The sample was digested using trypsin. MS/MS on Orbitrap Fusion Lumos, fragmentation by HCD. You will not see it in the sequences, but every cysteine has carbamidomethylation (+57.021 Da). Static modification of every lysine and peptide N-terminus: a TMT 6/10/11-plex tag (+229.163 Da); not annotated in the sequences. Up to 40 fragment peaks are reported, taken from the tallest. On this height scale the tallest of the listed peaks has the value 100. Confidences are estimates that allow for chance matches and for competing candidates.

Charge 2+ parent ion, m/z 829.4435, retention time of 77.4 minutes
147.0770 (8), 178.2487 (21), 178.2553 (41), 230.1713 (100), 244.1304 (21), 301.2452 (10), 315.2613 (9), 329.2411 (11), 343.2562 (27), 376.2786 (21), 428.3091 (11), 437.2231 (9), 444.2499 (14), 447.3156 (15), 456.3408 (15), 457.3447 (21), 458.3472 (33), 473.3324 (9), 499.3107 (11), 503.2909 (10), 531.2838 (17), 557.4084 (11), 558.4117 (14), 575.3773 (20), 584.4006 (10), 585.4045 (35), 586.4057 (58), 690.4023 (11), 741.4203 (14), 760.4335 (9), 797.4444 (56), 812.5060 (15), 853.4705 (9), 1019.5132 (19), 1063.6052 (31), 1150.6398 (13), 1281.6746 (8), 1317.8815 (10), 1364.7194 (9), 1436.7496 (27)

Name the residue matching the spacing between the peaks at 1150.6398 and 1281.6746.
The gap equals 131.0348 and corresponds to methionine (M), which has a residue mass of 131.0405.

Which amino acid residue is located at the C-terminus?
Lysine, symbol K.

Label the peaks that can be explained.
| m/z | ion |
|---|---|
| 230.1713 | tag ion |
| 376.2786 | y(1) |
| 444.2499 | b(2)-CH4SO |
| 447.3156 | y(2) |
| 531.2838 | b(3)-CH4SO |
| 575.3773 | y(3) |
| 690.4023 | y(4) |
| 741.4203 | b(5)-CH4SO |
| 797.4444 | prec-CH4SO^2 |
| 853.4705 | y(5) |
| 1019.5132 | b(7)-CH4SO |
| 1063.6052 | y(7) |
| 1150.6398 | y(8) |
| 1281.6746 | y(9) |

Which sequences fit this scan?
M(ox)MSPLYDQAK
Match probability: 0.95
Other contenders: MM(ox)SPLYDQAK, probability 0.05

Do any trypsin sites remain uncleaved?
Missed cleavages: none.

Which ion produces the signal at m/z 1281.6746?
That's y(9) at m/z 1281.6746, in other words the last 9 residues (MSPLYDQAK), charge 1+.

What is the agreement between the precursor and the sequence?
Error in ppm: +6.2 (calculated m/z 829.4383).

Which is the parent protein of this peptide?
Cysteine desulfurase IscS (iscS, B8FQR1), residues 381 to 390.